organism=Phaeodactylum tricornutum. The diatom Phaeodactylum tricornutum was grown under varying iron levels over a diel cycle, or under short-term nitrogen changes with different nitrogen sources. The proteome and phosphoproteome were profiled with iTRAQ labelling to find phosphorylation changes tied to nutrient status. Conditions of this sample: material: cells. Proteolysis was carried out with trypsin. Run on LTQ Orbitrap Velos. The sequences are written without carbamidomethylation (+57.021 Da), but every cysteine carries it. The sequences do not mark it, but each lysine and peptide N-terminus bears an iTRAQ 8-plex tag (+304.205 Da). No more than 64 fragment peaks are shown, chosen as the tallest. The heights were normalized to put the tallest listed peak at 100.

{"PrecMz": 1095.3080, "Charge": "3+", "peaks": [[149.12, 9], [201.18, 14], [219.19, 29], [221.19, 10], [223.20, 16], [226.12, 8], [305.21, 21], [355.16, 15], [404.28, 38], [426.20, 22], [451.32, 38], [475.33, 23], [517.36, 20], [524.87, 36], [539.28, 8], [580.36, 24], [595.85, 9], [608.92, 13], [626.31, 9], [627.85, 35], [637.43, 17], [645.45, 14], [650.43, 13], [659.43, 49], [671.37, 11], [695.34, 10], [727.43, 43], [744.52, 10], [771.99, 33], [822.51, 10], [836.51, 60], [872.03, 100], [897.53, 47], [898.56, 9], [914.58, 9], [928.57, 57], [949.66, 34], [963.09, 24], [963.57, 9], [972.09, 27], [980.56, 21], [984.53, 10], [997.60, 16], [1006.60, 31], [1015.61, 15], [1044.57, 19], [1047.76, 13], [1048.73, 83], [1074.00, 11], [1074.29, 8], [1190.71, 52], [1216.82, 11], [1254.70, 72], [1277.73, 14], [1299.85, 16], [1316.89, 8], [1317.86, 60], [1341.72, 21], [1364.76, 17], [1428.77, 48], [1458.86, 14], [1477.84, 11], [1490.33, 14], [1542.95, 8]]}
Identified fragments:
  451.32 y1
  580.36 y2
  727.43 y3
  897.53 y5
  1044.57 y6
  1254.70 y8
  627.85 y8++
  1341.72 y9
  671.37 y9++
  1428.77 y10
  404.28 b1
  517.36 b2
  949.66 b3
  475.33 b3++
  1048.73 b4
  524.87 b4++
  1216.82 b6
  608.92 b6++
  1317.86 b7
  659.43 b7++
  771.99 b9++
  836.51 b10++
  872.03 b11++
  928.57 b12++
  972.09 b13++
  1015.61 b14++
  822.51 y4-H2O
  1190.71 y8-CH4SO
  1277.73 y9-CH4SO
  1299.85 b7-H2O
  650.43 b7-H2O++
  963.09 b13-H2O++
  963.57 b13-NH3++
  1006.60 b14-H2O++
  355.16 int(PQE)
  426.20 int(PQEA)
  539.28 int(PQEAL)
  626.31 int(PQEALS)
  305.21 cleaved tag
Peptide matches:
1. VLKVPATPQEALSSPLM(ox)GLFEK: very high
Modifications: oxidation on M17
Molecular formula: C129[13C]21H251N34[15N]3O41S
Calculated mass: 3282.9030 Da
Intensity explained: 80%
Backbone bonds with an ion: 17 of 21
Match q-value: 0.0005
Species: Phaeodactylum tricornutum
Observed mass: 3282.902 Da